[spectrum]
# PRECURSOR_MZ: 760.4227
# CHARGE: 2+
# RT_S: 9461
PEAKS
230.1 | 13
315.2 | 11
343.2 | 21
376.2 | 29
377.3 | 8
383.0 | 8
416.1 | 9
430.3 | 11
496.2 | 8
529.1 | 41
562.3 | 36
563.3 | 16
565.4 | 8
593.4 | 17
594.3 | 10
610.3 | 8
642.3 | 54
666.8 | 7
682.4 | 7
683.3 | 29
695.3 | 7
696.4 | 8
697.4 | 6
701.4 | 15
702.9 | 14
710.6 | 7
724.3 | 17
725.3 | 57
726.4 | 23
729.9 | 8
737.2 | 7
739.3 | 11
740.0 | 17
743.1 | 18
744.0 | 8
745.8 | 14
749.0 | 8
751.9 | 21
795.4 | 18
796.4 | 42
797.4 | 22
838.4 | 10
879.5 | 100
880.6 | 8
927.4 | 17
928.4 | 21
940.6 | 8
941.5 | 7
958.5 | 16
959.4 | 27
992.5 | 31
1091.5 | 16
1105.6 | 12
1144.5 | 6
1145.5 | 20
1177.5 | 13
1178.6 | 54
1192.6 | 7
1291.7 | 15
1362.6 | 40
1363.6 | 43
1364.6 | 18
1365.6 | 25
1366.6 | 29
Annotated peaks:
a1: 315.2
b1: 343.2
y1: 376.2
y1 iso1: 377.3
b2: 430.3
y2: 562.3
y2 iso1: 563.3
a3: 565.4
b3: 593.4
a4: 696.4
b4: 724.3
y3: 725.3
y3 iso1: 726.4
b5: 795.4
y4: 796.4
y4 iso1: 797.4
y5: 927.4
b6-H2O: 940.6
b6: 958.5
b7: 1144.5
y7: 1177.5
Best candidate: (+229.16)-LSYMAYWK(+229.16)
Estimated probability: 0.99
Modifications: a TMT 6/10/11-plex tag on the N-terminus and a TMT 6/10/11-plex tag on K8; Calculated mass: 1518.8311 Da; Mass error: -0.1 ppm; Explained intensity: 33%; Protein: Histone acetyltransferase KAT6A (KAT6A, Q92794); Observed mass: 1518.831 Da

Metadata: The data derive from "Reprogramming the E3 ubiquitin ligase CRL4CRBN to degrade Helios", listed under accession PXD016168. Sample origin: Homo sapiens. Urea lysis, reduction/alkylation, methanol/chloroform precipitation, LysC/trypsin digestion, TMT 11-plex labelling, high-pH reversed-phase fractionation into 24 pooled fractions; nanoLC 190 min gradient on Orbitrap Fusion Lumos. The sample: run type: fraction series; strain: Jurkat; material: cells; health: T-cell acute lymphoblastic leukemia cell line; time: 4 hours; tmt channels: vehicle (DMSO) x3, ALV1 1 µM, ALV2 1 µM; fraction: 6. Proteins were proteolysed with trypsin. MS/MS on Orbitrap Fusion Lumos, fragmentation by CID. Fragment tolerance: 0.5 m/z.